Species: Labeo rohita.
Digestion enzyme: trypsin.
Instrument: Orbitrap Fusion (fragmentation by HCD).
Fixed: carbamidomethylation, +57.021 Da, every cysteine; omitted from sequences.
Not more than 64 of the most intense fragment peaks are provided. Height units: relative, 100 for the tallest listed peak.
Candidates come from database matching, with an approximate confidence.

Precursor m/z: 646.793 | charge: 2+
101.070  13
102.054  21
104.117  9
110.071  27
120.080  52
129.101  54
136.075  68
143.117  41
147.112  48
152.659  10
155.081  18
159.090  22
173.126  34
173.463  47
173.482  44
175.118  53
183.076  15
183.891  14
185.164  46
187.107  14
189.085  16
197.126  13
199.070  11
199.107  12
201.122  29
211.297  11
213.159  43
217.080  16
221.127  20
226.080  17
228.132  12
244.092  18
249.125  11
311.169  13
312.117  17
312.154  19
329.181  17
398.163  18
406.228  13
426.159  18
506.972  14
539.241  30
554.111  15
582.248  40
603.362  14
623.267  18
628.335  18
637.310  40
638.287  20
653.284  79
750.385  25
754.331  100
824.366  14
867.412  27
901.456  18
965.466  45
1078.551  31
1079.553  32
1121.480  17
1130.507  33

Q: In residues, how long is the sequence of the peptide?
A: 11 amino acid residues.

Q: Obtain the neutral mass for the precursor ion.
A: Neutral mass: 1291.571 Da; formula: (m/z − 1.00728) × 2.

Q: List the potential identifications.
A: [-17.0265]-QAENLTAEYDR
P(correct): 99%

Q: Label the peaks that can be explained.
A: immonium Q = 101.070, immonium E = 102.054, immonium Y = 136.075, a2 = 155.081, y1 = 175.118, b2 = 183.076, int(NLT-H2O) = 311.169, b3 = 312.117, int(NLT) = 329.181, a4 = 398.163, b4 = 426.159, b5 = 539.241, y4 = 582.248, b6-NH3 = 623.267, y5 = 653.284, y6 = 754.331, y7 = 867.412

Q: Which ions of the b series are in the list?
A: b2, b3, b4 and b5.

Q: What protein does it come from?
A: Endoplasmic reticulum transmembrane protein (H4Q32_007619, A0ABQ8MG87), residues 122 to 132.

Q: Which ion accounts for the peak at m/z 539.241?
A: m/z 539.241 corresponds to b5, i.e. the first 5 residues (QAENL), charge 1+.

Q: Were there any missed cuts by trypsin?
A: Zero missed sites.